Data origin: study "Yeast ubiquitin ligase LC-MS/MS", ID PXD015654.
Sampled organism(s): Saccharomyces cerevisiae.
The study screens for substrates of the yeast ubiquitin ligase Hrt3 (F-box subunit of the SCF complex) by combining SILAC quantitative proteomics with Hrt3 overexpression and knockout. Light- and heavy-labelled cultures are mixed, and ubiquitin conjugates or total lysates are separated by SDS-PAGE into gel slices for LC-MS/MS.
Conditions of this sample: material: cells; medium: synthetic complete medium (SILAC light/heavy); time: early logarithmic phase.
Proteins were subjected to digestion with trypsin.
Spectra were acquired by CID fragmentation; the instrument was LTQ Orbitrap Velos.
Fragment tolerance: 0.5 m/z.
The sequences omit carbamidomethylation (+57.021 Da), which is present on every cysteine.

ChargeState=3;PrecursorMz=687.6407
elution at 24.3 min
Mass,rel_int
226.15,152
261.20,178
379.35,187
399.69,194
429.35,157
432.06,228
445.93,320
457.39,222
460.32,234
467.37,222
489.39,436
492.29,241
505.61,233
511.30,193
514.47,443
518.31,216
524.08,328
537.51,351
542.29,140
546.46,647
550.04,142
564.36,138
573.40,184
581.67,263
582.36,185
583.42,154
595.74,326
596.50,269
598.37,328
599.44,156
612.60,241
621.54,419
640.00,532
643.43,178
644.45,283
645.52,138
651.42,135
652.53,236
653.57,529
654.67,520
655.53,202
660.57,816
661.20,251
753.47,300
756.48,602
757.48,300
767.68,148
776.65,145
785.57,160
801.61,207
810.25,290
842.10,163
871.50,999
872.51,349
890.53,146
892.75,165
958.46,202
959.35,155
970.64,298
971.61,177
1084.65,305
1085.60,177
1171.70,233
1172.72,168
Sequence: SGPHLNM[+15.9949]HSNVDSASSYNK (99%)
Mods: oxidation on M7
Molecular formula: C84H129N27O32S
Calculated mass: 2059.9018 Da
Precursor error: -0.7 ppm
Explained intensity: 54%
Cleavages seen: 12 of 18
Protein's organism: Saccharomyces cerevisiae
Neutral mass: 2059.900 Da
Order not fixed by the main ion series: S1-G2, P3-H4, N6-M7, S13-A14, S16-Y17, N18-K19
Assignments: y2 261.20, y4 511.30, y5 598.37, y7 756.48, y8 871.50, y9 970.64, y10 1084.65, y11 1171.70, y14^2 785.57, y14^3 524.08, y15^2 842.10, y17^3 640.00, b4 379.35, b5 492.29, b7 753.47, b8 890.53, b8^2 445.93, b9^2 489.39, b10^2 546.46, b11^2 595.74, b12^2 653.57, y6-18 651.42, b10-18^2 537.51, b12-18^2 644.45, y5 13C 599.44, y7 13C 757.48, y8 13C 872.51, y9 13C 971.61, y10 13C 1085.60, y11 13C 1172.72